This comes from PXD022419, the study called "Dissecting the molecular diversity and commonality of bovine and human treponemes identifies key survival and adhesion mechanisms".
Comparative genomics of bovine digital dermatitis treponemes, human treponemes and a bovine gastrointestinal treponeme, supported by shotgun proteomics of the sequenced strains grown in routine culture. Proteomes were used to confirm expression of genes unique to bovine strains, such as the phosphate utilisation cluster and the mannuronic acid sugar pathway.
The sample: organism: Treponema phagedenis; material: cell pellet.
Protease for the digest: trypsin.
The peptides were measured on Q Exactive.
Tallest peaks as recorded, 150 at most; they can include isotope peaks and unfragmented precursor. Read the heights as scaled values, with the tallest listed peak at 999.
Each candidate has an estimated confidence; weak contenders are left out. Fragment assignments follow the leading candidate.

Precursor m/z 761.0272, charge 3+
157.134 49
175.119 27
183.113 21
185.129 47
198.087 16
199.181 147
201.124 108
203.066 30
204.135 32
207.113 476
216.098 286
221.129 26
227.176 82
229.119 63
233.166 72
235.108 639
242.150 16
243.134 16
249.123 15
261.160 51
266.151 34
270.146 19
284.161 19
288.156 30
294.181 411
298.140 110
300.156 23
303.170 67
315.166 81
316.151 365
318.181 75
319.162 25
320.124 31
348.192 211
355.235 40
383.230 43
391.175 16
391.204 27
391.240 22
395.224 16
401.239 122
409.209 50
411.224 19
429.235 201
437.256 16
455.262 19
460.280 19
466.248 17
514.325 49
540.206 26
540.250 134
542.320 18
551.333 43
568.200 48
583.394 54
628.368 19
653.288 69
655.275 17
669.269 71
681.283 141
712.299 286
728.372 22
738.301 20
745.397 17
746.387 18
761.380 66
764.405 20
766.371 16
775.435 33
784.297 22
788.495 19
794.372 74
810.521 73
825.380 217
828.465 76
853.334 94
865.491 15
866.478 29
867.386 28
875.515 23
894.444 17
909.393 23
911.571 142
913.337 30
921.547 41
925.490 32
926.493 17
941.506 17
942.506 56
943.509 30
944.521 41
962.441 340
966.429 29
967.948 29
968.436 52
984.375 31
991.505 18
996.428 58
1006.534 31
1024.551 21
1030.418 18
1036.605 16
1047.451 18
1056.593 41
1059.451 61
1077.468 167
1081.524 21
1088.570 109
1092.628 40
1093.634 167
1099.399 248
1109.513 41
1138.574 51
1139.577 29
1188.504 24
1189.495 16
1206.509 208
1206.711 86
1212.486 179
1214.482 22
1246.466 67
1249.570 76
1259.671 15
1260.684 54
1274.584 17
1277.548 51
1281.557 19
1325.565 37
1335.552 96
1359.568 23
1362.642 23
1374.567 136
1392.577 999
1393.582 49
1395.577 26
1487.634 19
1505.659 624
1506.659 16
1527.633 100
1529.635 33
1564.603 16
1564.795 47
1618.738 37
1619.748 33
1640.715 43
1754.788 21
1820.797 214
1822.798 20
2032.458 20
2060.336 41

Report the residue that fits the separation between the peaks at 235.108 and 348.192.
For a gap of 113.084, the match is leucine or isoleucine (L/I), with residue mass 113.084.

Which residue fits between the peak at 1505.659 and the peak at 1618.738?
The distance between the peaks is 113.079, which fits the residue mass of leucine or isoleucine (L/I), 113.084.

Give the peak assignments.
y2 +FK 294.18
y3 +D 409.21
y4 +M 540.25
y5 +D 655.28
y6 +G 712.30
y7 +L 825.38
y8 +H 962.44
y9 +D 1077.47
y10 +E 1206.51
y11 +E 1335.55
y12 +G 1392.58
y13 +L 1505.66
y14 +I 1618.74
y15^2 +D 867.39
y16 +S 1820.80
b2 +YA 235.11
b3 +I 348.19
y9-H2O 1059.45
y10-H2O 1188.50
y12-H2O 1374.57
a2 207.11
internal AI-CO 157.13
internal LS-H2O 183.11
internal AI 185.13
internal IL-CO 199.18
internal LS 201.12
internal SD 203.07
internal IL 227.18
internal DI 229.12
internal LSD-H2O 298.14
internal LGE 300.16
internal LSD 316.15
internal ILSD 429.24
y12 iso1 1393.58
y13 iso1 1506.66
y14 iso1 1619.75

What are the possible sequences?
YAILSDILGEEDHLGDMDFK
Match confidence: 99%
Close rivals: none close

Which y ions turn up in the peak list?
y2, y3, y4, y5, y6, y7, y8, y9, y10, y11, y12, y13, y14, y15 and y16.

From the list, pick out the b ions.
b2 and b3.

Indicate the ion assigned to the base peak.
The peak at m/z 1392.577 belongs to y12, i.e. the last 12 residues (GEEDHLGDMDFK), charge 1+.

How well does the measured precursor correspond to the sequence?
The calculated m/z comes out at 761.0279, for an error of -1.0 ppm.